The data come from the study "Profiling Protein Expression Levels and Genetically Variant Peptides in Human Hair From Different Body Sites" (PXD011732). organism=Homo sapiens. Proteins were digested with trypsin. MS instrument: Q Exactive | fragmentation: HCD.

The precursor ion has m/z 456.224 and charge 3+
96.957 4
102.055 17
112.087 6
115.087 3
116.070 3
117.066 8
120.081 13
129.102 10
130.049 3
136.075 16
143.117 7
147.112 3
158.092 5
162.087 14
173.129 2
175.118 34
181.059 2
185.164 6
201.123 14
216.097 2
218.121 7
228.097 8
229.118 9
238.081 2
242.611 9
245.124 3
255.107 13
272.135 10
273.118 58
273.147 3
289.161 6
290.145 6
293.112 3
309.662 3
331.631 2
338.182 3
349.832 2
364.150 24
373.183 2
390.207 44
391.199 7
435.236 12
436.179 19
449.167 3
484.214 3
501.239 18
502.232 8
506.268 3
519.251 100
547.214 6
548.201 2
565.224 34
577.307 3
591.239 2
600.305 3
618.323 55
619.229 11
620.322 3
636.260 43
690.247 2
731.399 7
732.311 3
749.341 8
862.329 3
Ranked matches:
1) (cam)-SQYEALVETNR, probability 0.75
Fragment assignments:
96.957 4 ?
102.055 17 immonium E
112.087 6 immonium R-NH3
115.087 3 ?
116.070 3 ?
117.066 8 a1
120.081 13 ?
129.102 10 ?
130.049 3 ?
136.075 16 immonium Y
143.117 7 ?
147.112 3 ?
158.092 5 y1-NH3
162.087 14 ?
173.129 2 ?
175.118 34 y1
181.059 2 ?
185.164 6 ?
201.123 14 int VE-CO
216.097 2 int TN
218.121 7 ?
228.097 8 ?
229.118 9 int VE
238.081 2 ?
242.611 9 ?
245.124 3 a2
255.107 13 b2-H2O
272.135 10 y2-NH3
273.118 58 b2
273.147 3 ?
289.161 6 y2
290.145 6 ?
293.112 3 int YE
309.662 3 y5++
331.631 2 ?
338.182 3 ?
349.832 2 ?
364.150 24 int YEA
373.183 2 y3-NH3
390.207 44 y3
391.199 7 ?
435.236 12 ?
436.179 19 b3
449.167 3 ?
484.214 3 ?
501.239 18 y4-H2O
502.232 8 ?
506.268 3 ?
519.251 100 y4
547.214 6 b4-H2O
548.201 2 b4-NH3
565.224 34 b4
577.307 3 ?
591.239 2 ?
600.305 3 y5-H2O
618.323 55 y5
619.229 11 b5-NH3
620.322 3 ?
636.260 43 b5
690.247 2 ?
731.399 7 y6
732.311 3 b6-NH3
749.341 8 b6
862.329 3 ?